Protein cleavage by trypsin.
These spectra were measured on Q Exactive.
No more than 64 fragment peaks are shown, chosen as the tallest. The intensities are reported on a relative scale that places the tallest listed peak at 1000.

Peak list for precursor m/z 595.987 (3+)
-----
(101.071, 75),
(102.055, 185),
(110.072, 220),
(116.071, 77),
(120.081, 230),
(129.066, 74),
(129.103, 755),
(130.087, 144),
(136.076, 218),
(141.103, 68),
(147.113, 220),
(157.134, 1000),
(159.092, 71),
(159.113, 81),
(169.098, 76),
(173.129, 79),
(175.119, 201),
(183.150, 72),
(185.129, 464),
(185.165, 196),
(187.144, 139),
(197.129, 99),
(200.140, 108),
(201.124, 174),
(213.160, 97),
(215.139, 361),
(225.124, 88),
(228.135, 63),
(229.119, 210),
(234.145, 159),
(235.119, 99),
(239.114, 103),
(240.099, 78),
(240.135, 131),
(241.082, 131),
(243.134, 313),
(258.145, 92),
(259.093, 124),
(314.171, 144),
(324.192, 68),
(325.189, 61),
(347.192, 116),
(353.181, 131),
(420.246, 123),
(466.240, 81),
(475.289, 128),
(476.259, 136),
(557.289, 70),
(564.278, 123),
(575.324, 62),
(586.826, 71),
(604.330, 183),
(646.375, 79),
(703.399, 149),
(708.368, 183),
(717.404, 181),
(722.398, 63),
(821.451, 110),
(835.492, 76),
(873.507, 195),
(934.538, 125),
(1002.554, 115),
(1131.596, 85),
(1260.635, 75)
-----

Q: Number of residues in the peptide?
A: Number of residues: 16.

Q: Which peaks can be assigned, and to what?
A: 147.113 is y1+ | 347.192 is y3+ | 475.289 is y4+ | 604.330 is y5+ | 703.399 is y6+ | 873.507 is y8+ | 1002.554 is y9+ | 1131.596 is y10+ | 1260.635 is y11+ | 185.129 is b2+ | 314.171 is b3+ | 129.103 is y1-H2O+ | 130.087 is y1-NH3+ | 258.145 is y2-H2O+ | 557.289 is y10-H2O++ | 157.134 is a2+ | 102.055 is imm(E)

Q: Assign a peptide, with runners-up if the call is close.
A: ALELVEEEGLVEKAEK (0.99)

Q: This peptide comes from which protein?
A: Ornithine aminotransferase (ota, U9W8E1), residues 338 to 353.

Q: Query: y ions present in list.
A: y1, y3, y4, y5, y6, y8, y9, y10 and y11.